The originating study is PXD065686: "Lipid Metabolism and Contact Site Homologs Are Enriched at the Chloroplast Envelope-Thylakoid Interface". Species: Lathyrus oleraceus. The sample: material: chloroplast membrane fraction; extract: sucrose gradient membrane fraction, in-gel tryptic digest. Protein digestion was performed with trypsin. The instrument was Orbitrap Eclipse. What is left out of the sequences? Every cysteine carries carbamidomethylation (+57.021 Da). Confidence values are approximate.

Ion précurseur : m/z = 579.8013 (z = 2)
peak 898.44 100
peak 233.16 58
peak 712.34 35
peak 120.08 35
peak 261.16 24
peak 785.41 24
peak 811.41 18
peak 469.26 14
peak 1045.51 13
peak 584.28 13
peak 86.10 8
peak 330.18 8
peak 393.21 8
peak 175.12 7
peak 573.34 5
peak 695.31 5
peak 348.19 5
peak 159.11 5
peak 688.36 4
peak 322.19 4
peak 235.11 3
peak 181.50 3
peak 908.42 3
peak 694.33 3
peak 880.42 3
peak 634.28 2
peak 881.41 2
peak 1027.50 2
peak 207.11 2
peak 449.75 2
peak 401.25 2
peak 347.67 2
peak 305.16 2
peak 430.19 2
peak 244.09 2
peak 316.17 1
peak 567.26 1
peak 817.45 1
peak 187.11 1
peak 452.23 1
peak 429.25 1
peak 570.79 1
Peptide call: LFSVQDFFR [99%]
Molecular formula: C56H79N13O14; Calculated monoisotopic mass: 1157.5869 Da; Mass error: +1.0 ppm; Matched intensity: 87%; Bonds covered: 8 of 8; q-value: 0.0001; Protein's organism: Pisum sativum; Neutral mass: 1157.588 Da
Peak annotations: immonium L/I at 86.10, immonium F at 120.08, internal SV-CO at 159.11, y(1)+ at 175.12, internal SV at 187.11, internal FS-CO at 207.11, a(2)+ at 233.16, internal FS at 235.11, internal QD at 244.09, b(2)+ at 261.16, y(2)-NH3+ at 305.16, y(2)+ at 322.19, b(3)-H2O+ at 330.18, y(5)-H2O++ at 347.67, b(3)+ at 348.19, b(4)-H2O+ at 429.25, internal SVQD at 430.19, y(3)-NH3+ at 452.23, y(3)+ at 469.26, y(4)-NH3+ at 567.26, p-H2O++ at 570.79, y(4)+ at 584.28, y(5)-H2O+ at 694.33, y(5)-NH3+ at 695.31, y(5)+ at 712.34, y(6)+ at 811.41, y(7)-NH3+ at 881.41, y(7)+ at 898.44, y(8)-H2O+ at 1027.50, y(8)+ at 1045.51